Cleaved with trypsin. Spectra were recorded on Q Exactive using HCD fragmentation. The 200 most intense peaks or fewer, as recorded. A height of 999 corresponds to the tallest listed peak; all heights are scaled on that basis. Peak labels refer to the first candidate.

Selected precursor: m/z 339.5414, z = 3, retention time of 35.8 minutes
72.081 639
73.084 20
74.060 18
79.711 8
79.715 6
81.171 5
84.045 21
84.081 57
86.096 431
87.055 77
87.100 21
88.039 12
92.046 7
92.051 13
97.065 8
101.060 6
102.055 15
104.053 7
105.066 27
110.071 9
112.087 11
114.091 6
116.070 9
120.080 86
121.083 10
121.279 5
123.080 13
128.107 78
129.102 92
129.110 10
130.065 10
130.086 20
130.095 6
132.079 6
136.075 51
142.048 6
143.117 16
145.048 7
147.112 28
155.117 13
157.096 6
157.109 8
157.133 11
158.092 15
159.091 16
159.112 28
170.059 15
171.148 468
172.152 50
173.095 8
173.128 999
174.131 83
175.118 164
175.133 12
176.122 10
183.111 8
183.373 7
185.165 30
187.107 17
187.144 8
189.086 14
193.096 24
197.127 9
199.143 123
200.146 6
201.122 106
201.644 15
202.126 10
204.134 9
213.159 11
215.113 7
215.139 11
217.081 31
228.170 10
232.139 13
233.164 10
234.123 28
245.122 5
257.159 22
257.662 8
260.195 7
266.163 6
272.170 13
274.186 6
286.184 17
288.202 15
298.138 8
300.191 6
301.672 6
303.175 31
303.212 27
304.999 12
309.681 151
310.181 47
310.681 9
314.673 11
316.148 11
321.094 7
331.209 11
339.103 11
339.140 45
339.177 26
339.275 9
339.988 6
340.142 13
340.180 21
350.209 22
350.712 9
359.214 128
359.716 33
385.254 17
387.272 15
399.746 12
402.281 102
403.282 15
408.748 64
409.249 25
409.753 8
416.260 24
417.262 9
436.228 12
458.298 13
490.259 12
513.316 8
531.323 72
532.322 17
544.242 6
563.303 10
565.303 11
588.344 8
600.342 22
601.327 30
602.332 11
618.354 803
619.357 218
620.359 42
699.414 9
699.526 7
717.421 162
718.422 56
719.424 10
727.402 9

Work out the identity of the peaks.
y1 at 175.118, y2 at 303.212, y3 at 402.281, y3²⁺ at 201.644, y4 at 531.323, y4²⁺ at 266.163, y5 at 618.354, y5²⁺ at 309.681, y6 at 717.421, y6²⁺ at 359.214, y7²⁺ at 408.748, b2 at 201.122, b3 at 300.191, y1-H2O at 157.109, y1-NH3 at 158.092, y2-NH3 at 286.184, y3-NH3 at 385.254, y4-H2O at 513.316, y4-H2O²⁺ at 257.159, y5-H2O at 600.342, y5-NH3 at 601.327, y6-H2O at 699.414, y6-H2O²⁺ at 350.209, y7-H2O²⁺ at 399.746, b2-H2O at 183.111, a2 at 173.128, VS-CO internal at 159.112, VV-CO internal at 171.148, IV-CO internal at 185.165, VS internal at 187.107, SE-CO internal at 189.086, VV internal at 199.143, IV internal at 213.159, SE internal at 217.081, VK internal at 228.170, VSE-H2O internal at 298.138, VSE internal at 316.148, imm. V at 72.081, imm. E-H2O at 84.045, imm. K-NH3 at 84.081, imm. L/I at 86.096, imm. E at 102.055, imm. R-NH3 at 112.087, imm. V isotope at 73.084, imm. L/I isotope at 87.100, VV-CO internal isotope at 172.152, a2 isotope at 174.131, a2 2nd isotope at 175.133, y1 isotope at 176.122, VV internal isotope at 200.146, b2 isotope at 202.126, y4-H2O²⁺ isotope at 257.662, y5²⁺ isotope at 310.181, y5²⁺ 2nd isotope at 310.681, y6-H2O²⁺ isotope at 350.712, y6²⁺ isotope at 359.716, y3 isotope at 403.282, y7²⁺ isotope at 409.249, y7²⁺ 2nd isotope at 409.753, y4 isotope at 532.322, y5-NH3 isotope at 602.332, y5 isotope at 619.357, y5 2nd isotope at 620.359, y6 isotope at 718.422, y6 2nd isotope at 719.424

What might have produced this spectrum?
  SIVVSEVKR (0.99)

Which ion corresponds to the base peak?
The annotation at m/z 173.128 is a2, which stands for the first 2 residues (SI), charge 1+, minus CO.